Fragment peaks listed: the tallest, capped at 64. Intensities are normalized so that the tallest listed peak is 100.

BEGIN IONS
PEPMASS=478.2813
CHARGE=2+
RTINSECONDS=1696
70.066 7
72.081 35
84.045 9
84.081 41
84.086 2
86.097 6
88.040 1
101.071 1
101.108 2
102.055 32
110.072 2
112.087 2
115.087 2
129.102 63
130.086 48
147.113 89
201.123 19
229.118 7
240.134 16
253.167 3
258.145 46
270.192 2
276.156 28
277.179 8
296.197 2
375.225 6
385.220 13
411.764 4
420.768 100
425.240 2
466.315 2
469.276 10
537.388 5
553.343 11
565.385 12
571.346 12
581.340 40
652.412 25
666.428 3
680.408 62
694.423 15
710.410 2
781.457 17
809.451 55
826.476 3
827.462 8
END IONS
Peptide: DLRPVVEK
Assignment confidence: 99%
Not ruled out: -
Modified residues: none
Chemical formula: C42H74N12O13
Matched intensity: 91%
Residues whose order the peaks leave open: P4-V5
Annotated peaks: 420.768 y7++, 147.113 y1, 129.102 y1-H2O, 680.408 b6, 809.451 b7, 130.086 y1-NH3, 258.145 y2-H2O, 84.081 imm. K-NH3, 581.340 b5, 72.081 imm. V, 102.055 imm. E, 276.156 y2, 652.412 a6, 201.123 a2, 781.457 a7, 385.220 b3, 571.346 y5, 553.343 a5, 469.276 p-H2O++, 84.045 imm. E-H2O, 229.118 b2, 70.066 imm. P, 86.097 imm. L/I, 375.225 y3, 411.764 y7-H2O++, 270.192 LR internal, 101.108 imm. K, 466.315 LRPV internal, 425.240 PVVE internal, 296.197 PVV internal, 112.087 imm. R-NH3, 88.040 a1

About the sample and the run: Derived from Methylocystis hydrogenophila. Recorded for this sample: strain: SC2; material: cells. Proteins were digested with trypsin. The mass spectrometer was Q Exactive.